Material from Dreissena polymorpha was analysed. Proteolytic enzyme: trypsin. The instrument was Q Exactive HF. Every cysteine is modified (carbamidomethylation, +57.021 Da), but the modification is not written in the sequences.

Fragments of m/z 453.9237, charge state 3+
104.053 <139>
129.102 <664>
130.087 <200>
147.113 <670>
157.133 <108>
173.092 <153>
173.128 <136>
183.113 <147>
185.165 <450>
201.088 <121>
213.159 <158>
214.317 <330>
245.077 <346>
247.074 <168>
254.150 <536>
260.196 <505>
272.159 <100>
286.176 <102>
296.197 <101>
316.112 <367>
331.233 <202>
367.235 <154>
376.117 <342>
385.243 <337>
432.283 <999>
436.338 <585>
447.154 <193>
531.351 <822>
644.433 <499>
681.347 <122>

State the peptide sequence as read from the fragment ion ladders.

Precursor (3+) at m/z 453.9237: neutral mass 1358.749 Da.

y series, reading in from the C-terminus, initial value water plus a proton (19.018):
y1 147.113: +128.095 = K
y2 260.196: +113.083 = L/I
y3 331.233: +71.037 = A
y4 432.283: +101.050 = T
y5 531.351: +99.068 = V
y6 644.433: +113.082 = L/I
Difference between MH+ and the last y ion: 715.32 = residues left unassigned

Series: b; read from: N-terminus; start: a proton (1.007):
b2 247.074: +246.067 = tentatively D + M, order unknown
b3 376.117: +129.043 = E
b4 447.154: +71.037 = A

b 447.154 plus y 644.433 differs from the neutral mass plus two protons by 269.18 = tentatively L/I + R, order unknown

Partial sequence: [246.067]EA[269.18]LVTALK. L stands for leucine or isoleucine, which have the same mass.

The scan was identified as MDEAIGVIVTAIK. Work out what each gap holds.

Gap 246.067 -> MD (246.067)
Gap 269.18 -> IGV (269.174)
Calculated mass 1358.748 Da; observed 1358.749 Da.

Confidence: 99%
Assignments: 147.113 y1 +K | 260.196 y2 +I | 331.233 y3 +A | 432.283 y4 +T | 531.351 y5 +V | 644.433 y6 +I | 247.074 b2 +MD | 376.117 b3 +E | 447.154 b4 +A | 129.102 y1-H2O | 130.087 y1-NH3 | 173.092 int(TA) | 185.165 int(VI-CO) | 201.088 int(EA) | 213.159 int(VI) | 245.077 int(DE) | 254.150 int(VTA-H2O) | 272.159 int(VTA) | 286.176 int(TAI) | 316.112 int(DEA) | 385.243 int(IVTA) | 104.053 M immonium